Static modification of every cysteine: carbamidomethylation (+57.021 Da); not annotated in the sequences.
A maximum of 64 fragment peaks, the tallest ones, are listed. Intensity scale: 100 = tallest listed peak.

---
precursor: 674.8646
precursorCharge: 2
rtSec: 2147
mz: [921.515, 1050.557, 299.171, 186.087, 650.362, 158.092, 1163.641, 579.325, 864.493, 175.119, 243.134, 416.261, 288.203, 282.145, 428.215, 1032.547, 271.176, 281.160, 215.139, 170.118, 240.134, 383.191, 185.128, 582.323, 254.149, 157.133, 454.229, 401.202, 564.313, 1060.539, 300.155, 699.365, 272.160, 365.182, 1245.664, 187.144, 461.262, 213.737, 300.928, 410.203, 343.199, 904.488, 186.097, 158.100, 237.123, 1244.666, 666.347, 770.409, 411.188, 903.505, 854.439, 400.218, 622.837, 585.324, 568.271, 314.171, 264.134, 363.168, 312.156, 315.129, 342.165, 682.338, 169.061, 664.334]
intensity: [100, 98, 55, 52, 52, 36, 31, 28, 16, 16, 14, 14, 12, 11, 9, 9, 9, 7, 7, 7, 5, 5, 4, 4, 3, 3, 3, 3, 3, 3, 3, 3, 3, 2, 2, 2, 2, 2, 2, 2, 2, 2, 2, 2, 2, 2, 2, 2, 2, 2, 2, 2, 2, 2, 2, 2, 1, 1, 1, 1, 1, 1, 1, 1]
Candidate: NALEGK(+86.04)AYQIR, 90%
Chemical formula: C59H97N17O19
Monoisotopic mass: 1347.7147 Da
Precursor mass error: -0.0 ppm
Bonds covered: 9 of 10
Observed mass: 1347.715 Da
Assigned peaks:
m/z 175.119: y1
m/z 288.203: y2
m/z 416.261: y3
m/z 579.325: y4
m/z 650.362: y5
m/z 864.493: y6
m/z 921.515: y7
m/z 461.262: y7^2
m/z 1050.557: y8
m/z 1163.641: y9
m/z 582.323: y9^2
m/z 186.087: b2
m/z 299.171: b3
m/z 428.215: b4
m/z 699.365: b6
m/z 770.409: b7
m/z 904.488: y7-NH3
m/z 1032.547: y8-H2O
m/z 169.061: b2-NH3
m/z 281.160: b3-H2O
m/z 282.145: b3-NH3
m/z 410.203: b4-H2O
m/z 411.188: b4-NH3
m/z 682.338: b6-NH3
m/z 158.092: a2
m/z 271.176: a3
m/z 400.218: a4
m/z 666.347: prec-NH3^2
m/z 157.133: internal AL-CO
m/z 185.128: internal AL
m/z 215.139: internal LE-CO
m/z 243.134: internal LE
m/z 272.160: internal GK(+86.04)
m/z 300.155: internal LEG
m/z 314.171: internal ALE
m/z 343.199: internal GK(+86.04)A
m/z 363.168: internal AYQ
m/z 383.191: internal EGK(+86.04)-H2O
m/z 401.202: internal EGK(+86.04)

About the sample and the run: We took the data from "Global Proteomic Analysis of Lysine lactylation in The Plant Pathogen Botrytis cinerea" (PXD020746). Proteome-wide survey of lysine lactylation in the necrotrophic plant pathogen Botrytis cinerea. Mycelial proteins from a pooled set of cultures were digested, lactylated peptides were enriched with a pan anti-lactyllysine antibody and identified by LC-MS/MS; there is no comparison between conditions. Sample details: organism: Botrytis cinerea; strain: B05.10; material: mycelium; genotype: wild type; medium: YEPD; extract: anti-lactyllysine enriched tryptic peptides. The digestion used trypsin. Fragment spectra were generated by HCD and measured on Q Exactive HF.